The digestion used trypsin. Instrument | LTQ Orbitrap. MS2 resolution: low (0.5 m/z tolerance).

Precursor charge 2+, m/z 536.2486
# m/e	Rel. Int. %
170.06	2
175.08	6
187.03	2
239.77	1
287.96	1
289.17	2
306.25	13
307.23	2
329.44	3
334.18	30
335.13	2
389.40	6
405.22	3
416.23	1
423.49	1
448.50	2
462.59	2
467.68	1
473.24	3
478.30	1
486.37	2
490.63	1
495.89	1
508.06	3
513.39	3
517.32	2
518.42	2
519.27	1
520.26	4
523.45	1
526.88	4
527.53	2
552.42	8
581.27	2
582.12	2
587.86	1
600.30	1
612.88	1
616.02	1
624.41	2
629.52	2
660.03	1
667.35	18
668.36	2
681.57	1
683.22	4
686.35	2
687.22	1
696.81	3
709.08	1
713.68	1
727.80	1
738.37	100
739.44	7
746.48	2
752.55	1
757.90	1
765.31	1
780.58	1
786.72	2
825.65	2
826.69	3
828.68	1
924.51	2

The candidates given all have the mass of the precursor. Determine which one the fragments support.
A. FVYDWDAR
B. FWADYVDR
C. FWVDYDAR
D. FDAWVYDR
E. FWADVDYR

Answer: B (FWADYVDR).

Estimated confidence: confident, 99%
What each peak is:
175.08 y1+
389.40 y3+
552.42 y4+
667.35 y5+
738.37 y6+
924.51 y7+
334.18 b2+
405.22 b3+
520.26 b4+
683.22 b5+
306.25 a2+
668.36 y5+ M+1
739.44 y6+ M+1